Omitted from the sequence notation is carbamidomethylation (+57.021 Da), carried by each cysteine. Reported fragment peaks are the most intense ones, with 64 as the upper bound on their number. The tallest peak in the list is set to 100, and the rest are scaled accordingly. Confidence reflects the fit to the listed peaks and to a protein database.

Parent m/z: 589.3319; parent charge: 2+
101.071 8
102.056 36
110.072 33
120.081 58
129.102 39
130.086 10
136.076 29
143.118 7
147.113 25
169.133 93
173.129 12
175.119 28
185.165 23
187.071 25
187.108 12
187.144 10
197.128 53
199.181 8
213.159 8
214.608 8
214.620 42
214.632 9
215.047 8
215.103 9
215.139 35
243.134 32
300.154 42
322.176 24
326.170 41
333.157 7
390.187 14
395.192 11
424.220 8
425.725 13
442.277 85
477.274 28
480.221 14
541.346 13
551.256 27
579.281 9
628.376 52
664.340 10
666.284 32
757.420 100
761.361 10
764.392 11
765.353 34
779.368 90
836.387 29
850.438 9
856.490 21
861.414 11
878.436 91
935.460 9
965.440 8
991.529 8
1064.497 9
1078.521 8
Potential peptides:
1. [Gln->pyro-Glu]-QIPVESVPGIR | 99%
Modified residues: cyclisation to pyroglutamate on the N-terminus
Calculated monoisotopic mass: 1176.6503 Da
Bond coverage: 7 of 10
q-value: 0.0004
Protein: Histone acetyltransferase KAT2A (Kat2a, Q9JHD2)
Position in protein: 695-705
Taxon: Mus musculus
Fragment assignments:
  175.119 y1 +R
  442.277 y4 +PGI
  541.346 y5 +V
  628.376 y6 +S
  757.420 y7 +E
  856.490 y8 +V
  477.274 y9++ +P
  322.176 b3 +[Gln->pyro-Glu]-QIP
  197.128 a2
  326.170 int PVE
  101.071 immonium Q
  102.056 immonium E

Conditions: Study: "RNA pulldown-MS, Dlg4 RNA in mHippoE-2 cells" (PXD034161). The sample was prepared from Mus musculus. Sample details: strain: mHippoE-2; material: hippocampal cell line lysate; extract: RNA pulldown, streptavidin-agarose, biotin elution. Protein digestion was performed with trypsin. The measurements were made on Q Exactive HF.